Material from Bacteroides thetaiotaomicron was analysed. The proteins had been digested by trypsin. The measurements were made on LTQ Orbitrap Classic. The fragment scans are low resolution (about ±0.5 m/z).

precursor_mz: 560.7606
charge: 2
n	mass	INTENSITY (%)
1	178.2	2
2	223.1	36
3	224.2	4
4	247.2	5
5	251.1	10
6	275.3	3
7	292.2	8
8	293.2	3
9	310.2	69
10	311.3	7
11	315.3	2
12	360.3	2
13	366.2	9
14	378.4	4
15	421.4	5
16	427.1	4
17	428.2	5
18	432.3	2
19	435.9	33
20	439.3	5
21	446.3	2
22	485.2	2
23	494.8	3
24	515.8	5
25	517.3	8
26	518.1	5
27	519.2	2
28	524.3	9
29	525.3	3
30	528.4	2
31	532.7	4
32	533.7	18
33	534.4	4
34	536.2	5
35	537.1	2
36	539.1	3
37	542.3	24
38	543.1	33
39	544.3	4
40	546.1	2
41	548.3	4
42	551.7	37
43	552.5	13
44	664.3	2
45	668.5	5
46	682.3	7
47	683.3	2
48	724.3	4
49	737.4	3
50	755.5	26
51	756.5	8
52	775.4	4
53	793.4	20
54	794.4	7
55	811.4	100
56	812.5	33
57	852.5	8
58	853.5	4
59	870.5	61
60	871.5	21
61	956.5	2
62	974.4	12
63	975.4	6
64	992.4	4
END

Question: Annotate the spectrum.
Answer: a2 at 223.1, b2 at 251.1, y2-18 at 292.2, y2 at 310.2, b3 at 366.2, y6(2+) at 378.4, y7(2+) at 435.9, y3 at 439.3, y8(2+) at 517.3, b5-18 at 536.2, precursor-18(2+) at 551.7, b6-18 at 664.3, y5 at 668.5, b6 at 682.3, b6 iso1 at 683.3, y6-18 at 737.4, y6 at 755.5, y6 iso1 at 756.5, b7-18 at 793.4, b7 at 811.4, b7 iso1 at 812.5, y7-18 at 852.5, y7 at 870.5, y7 iso1 at 871.5, b8-18 at 956.5, b8 at 974.4, b8 iso1 at 975.4

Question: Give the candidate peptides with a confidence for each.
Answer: SYDSTKEYK
Certainty: almost certain

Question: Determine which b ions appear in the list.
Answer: b2, b3, b6, b7 and b8.

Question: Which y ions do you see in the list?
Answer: y2, y3, y5, y6, y7 and y8.